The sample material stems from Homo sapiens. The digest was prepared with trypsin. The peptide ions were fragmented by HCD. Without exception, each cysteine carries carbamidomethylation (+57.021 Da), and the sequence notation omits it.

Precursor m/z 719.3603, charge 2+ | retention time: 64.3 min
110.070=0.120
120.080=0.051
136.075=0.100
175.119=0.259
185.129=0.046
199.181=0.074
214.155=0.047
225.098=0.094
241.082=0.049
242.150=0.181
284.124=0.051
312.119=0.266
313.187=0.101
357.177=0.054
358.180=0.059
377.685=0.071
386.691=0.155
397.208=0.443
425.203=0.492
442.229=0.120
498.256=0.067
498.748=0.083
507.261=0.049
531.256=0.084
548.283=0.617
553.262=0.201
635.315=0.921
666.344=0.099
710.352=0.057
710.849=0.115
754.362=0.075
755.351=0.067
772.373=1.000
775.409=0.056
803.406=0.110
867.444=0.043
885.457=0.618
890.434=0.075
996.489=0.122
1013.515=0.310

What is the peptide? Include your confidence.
{"(pyro)-QEALQLHSPFER": "secure"}

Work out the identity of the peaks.
mz,ion
110.070,imm(H)
120.080,imm(F)
175.119,y1+
185.129,int. AL
214.155,int. LQ-CO
225.098,int. HS
241.082,b2+
242.150,int. LQ
284.124,a3+
312.119,b3+
313.187,int. ALQ
377.685,y6-H2O++
386.691,y6++
397.208,a4+
425.203,b4+
442.229,int. EALQ
498.256,y8-H2O++
498.748,y8-NH3++
507.261,y8++
531.256,y4-NH3+
548.283,y4+
553.262,b5+
635.315,y5+
666.344,b6+
710.352,precursor-H2O++
710.849,precursor-NH3++
754.362,y6-H2O+
755.351,y6-NH3+
772.373,y6+
775.409,a7+
803.406,b7+
867.444,y7-H2O+
885.457,y7+
890.434,b8+
996.489,y8-NH3+
1013.515,y8+

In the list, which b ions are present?
b2, b3, b4, b5, b6, b7 and b8.

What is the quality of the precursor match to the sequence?
Since the calculated m/z is 719.3597, the error works out to +0.8 ppm.

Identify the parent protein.
Actin-related protein T2 (ACTRT2, Q8TDY3), residues 66 to 77.

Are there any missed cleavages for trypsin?
None were missed.